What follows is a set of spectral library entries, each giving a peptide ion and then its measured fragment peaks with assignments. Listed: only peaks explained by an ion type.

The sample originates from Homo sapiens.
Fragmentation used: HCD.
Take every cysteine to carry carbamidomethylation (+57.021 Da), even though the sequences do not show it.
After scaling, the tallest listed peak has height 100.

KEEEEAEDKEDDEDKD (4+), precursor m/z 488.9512
[102.0555] 91 [immonium E]
[134.0446] 22 [y1]
[173.0915] 12 [int. EA-CO]
[201.0876] 8 [int. EA]
[217.0819] 25 [int. ED-CO]
[227.0662] 10 [int. ED-H2O]
[240.1344] 8 [b2-H2O]
[244.1293] 26 [y2-H2O]
[245.0759] 31 [int. ED]
[258.1448] 28 [b2]
[262.1395] 25 [y2]
[314.1359] 9 [b5-H2O^2]
[369.1763] 10 [b3-H2O]
[377.1671] 30 [y3]
[387.1863] 9 [b3]
[497.2019] 8 [y8^2]
[498.2169] 28 [b4-H2O]
[516.2308] 55 [b4]
[554.7123] 52 [y9^2]
[610.2349] 100 [y10-H2O^2]
[619.2432] 44 [y10^2]
[621.2347] 13 [y5]
[627.2571] 14 [b5-H2O]
[645.2745] 65 [b5]
[654.7570] 58 [y11^2]
[736.2607] 14 [y6]
[865.3063] 24 [y7]
Posterior probability: 0.99

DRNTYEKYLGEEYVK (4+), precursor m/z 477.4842
[136.0757] 100 [immonium Y]
[147.1128] 32 [y1]
[159.0766] 4 [int. GE-CO]
[187.0714] 7 [int. GE]
[237.1229] 4 [int. TY-CO]
[246.1810] 17 [y2]
[249.1595] 8 [int. YL-CO]
[255.1089] 7 [b2-NH3]
[259.0925] 3 [int. EE]
[265.1183] 7 [int. TY]
[272.1351] 8 [b2]
[277.1546] 4 [int. YL]
[293.1127] 8 [int. YE]
[316.1145] 6 [int. GEE]
[358.1837] 3 [a3]
[386.1779] 13 [b3]
[403.1969] 6 [int. YEK-H2O]
[409.2448] 15 [y3]
[421.2080] 8 [int. YEK]
[459.2317] 10 [a4]
[469.2166] 7 [b4-H2O]
[487.2256] 31 [b4]
[520.2768] 8 [y4-H2O]
[526.7441] 13 [b8-H2O^2]
[535.7489] 14 [b8^2]
[538.2876] 16 [y4]
[592.2855] 3 [b9^2]
[620.3173] 3 [y10-H2O^2]
[649.3205] 5 [y5-H2O]
[650.2902] 9 [b5]
[667.3284] 5 [y5]
[706.3441] 6 [y6-H2O]
[724.3510] 15 [y6]
[751.3367] 4 [a6]
[779.3317] 18 [b6]
[837.4351] 7 [y7]
[907.4243] 7 [b7]
[982.4896] 3 [y8-H2O]
[1000.4983] 8 [y8]
Posterior probability: 0.99

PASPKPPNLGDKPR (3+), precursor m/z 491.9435
[141.1022] 42 [a2]
[157.0966] 4 [int. SP-CO]
[159.0761] 3 [int. AS]
[169.0970] 48 [b2]
[175.1192] 9 [y1]
[185.0916] 7 [int. SP]
[226.1550] 37 [int. PK]
[256.1295] 20 [b3]
[272.1701] 7 [y2]
[286.6596] 3 [y5^2]
[289.6670] 5 [b6^2]
[295.1746] 5 [int. SPK-H2O]
[313.1885] 13 [int. SPK]
[343.2015] 5 [y6^2]
[400.2661] 33 [y3]
[435.9107] 9 [y12^3]
[448.7497] 7 [y8^2]
[481.2734] 4 [b5]
[485.9410] 13 [p-H2O^3]
[486.2745] 15 [p-NH3^3]
[488.7639] 6 [y9-NH3^2]
[497.2774] 100 [y9^2]
[515.2898] 4 [y4]
[560.3123] 6 [b6-H2O]
[561.3258] 14 [y10^2]
[572.3148] 27 [y5]
[594.2883] 6 [int. PPNLGD]
[609.8508] 25 [y11^2]
[644.8564] 5 [y12-NH3^2]
[653.3665] 38 [y12^2]
[653.8677] 42 [y12^2+i]
[679.8776] 10 [y13-H2O^2]
[680.3820] 11 [y13-H2O^2+i]
[688.8851] 33 [y13^2]
[799.4394] 5 [y7]
[896.4941] 21 [y8]
[993.5472] 70 [y9]
[1121.6420] 4 [y10]
Posterior probability: 0.99

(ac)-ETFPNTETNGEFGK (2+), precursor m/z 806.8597
[120.0816] 97 [immonium F]
[129.1027] 11 [y1-H2O]
[147.1131] 4 [y1]
[172.0608] 18 [b1]
[204.1346] 13 [y2]
[212.1039] 26 [int. PN]
[255.0985] 41 [b2-H2O]
[273.1089] 53 [b2]
[313.1520] 16 [int. PNT]
[351.2053] 20 [y3]
[402.1659] 18 [b3-H2O]
[537.2698] 15 [y5]
[588.2819] 8 [y11-H2O^2]
[588.7693] 26 [y11-NH3^2]
[597.2779] 50 [y11^2]
[651.3156] 6 [y6]
[670.8148] 5 [y12^2]
[671.3128] 6 [y12^2+i]
[752.3613] 25 [y7]
[881.4050] 12 [y8]
[982.4536] 22 [y9]
[1096.4933] 16 [y10]
[1175.5437] 12 [y11-H2O]
[1176.5237] 17 [y11-NH3]
[1193.5491] 100 [y11]
Posterior probability: 0.90

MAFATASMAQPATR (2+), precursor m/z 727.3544
[120.0816] 40 [immonium F]
[175.0909] 20 [a2]
[175.1202] 9 [y1]
[191.1201] 4 [int. AF-CO]
[203.0862] 35 [b2]
[219.1143] 15 [int. AF]
[226.1207] 4 [int. QP]
[350.1548] 36 [b3]
[427.2339] 7 [y4-NH3]
[444.2580] 62 [y4]
[572.3178] 9 [y5]
[643.3559] 42 [y6]
[774.3959] 44 [y7]
[861.4310] 100 [y8]
[932.4608] 65 [y9]
[1033.5132] 87 [y10]
[1104.5442] 40 [y11]
[1251.6193] 7 [y12]
Posterior probability: 0.99

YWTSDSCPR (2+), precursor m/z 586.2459
[112.0873] 6 [immonium R-NH3]
[136.0760] 100 [immonium Y]
[158.0928] 6 [y1-NH3]
[159.0920] 56 [immonium W]
[175.1192] 6 [y1]
[254.1618] 5 [y2-H2O]
[255.1452] 39 [y2-NH3]
[272.1723] 7 [y2]
[322.1557] 61 [a2]
[350.1512] 7 [b2]
[432.2045] 4 [y3]
[519.2352] 77 [y4]
[634.2599] 11 [y5]
[721.2953] 31 [y6]
[804.3274] 6 [y7-H2O]
[822.3448] 88 [y7]
Posterior probability: 0.99